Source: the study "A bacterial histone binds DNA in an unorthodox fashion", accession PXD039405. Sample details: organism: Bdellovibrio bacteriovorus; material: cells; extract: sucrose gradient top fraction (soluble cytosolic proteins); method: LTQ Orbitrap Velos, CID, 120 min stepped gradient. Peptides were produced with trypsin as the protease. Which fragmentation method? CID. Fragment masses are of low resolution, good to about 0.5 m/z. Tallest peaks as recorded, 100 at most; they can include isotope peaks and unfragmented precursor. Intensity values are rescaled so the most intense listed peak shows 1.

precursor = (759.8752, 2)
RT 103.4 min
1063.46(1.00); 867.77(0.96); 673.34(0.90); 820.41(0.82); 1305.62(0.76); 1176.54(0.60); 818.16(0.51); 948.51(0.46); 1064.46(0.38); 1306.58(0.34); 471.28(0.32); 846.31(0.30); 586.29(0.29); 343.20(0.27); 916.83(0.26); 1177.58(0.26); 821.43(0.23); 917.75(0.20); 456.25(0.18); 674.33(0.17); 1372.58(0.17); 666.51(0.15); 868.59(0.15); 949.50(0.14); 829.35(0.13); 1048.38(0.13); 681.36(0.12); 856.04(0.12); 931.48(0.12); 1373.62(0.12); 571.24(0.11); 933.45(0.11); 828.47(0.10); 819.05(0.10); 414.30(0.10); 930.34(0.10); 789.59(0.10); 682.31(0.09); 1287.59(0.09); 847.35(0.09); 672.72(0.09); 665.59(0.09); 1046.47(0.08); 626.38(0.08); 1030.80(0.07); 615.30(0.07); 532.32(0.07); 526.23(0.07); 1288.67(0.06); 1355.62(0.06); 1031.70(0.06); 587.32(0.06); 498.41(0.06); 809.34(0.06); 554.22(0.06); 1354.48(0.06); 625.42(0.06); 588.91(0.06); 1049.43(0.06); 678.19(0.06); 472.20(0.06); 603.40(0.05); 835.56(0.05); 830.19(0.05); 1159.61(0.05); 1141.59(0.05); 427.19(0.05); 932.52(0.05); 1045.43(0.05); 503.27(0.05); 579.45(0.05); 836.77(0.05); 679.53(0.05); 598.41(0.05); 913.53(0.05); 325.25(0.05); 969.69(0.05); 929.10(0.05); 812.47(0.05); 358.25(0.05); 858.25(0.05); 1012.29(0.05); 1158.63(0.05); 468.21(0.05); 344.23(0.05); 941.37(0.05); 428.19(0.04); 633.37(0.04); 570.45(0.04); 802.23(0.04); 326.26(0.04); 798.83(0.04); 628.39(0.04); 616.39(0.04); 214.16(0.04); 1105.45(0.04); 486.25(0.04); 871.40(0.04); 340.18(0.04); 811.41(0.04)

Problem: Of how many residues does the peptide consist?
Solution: A total of 14 residues.

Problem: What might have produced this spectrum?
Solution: NVELDQFSDGPGIK
Posterior probability: 99%

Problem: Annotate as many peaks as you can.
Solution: b2 (214.16); b3-H2O (325.25); b3 (343.20); y4 (414.30); b4 (456.25); y5 (471.28); y5 M+1 (472.20); y10 2+ (532.32); b5-NH3 (554.22); b5 (571.24); y6 (586.29); y6 M+1 (587.32); y11 2+ (588.91); y7 (673.34); y7 M+1 (674.33); b6-H2O (681.36); y8 (820.41); y8 M+1 (821.43); b7-H2O (828.47); b7-NH3 (829.35); b7-NH3 M+1 (830.19); b7 (846.31); b7 M+1 (847.35); y9-NH3 (931.48); y9-NH3 M+1 (932.52); b8 (933.45); y9 (948.51); y9 M+1 (949.50); y10-H2O (1045.43); y10-NH3 (1046.47); b9 (1048.38); b9 M+1 (1049.43); y10 (1063.46); y10 M+1 (1064.46); b10 (1105.45); y11-H2O (1158.63); y11-NH3 (1159.61); y11 (1176.54); y11 M+1 (1177.58); y12-H2O (1287.59); y12 (1305.62); y12 M+1 (1306.58); b13-NH3 (1355.62); b13 (1372.58); b13 M+1 (1373.62)

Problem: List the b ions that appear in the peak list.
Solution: b2, b3, b4, b5, b7, b8, b9, b10 and b13.

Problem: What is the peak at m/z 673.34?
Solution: m/z 673.34 is due to y7, that is, the last 7 residues (SDGPGIK), charge 1+.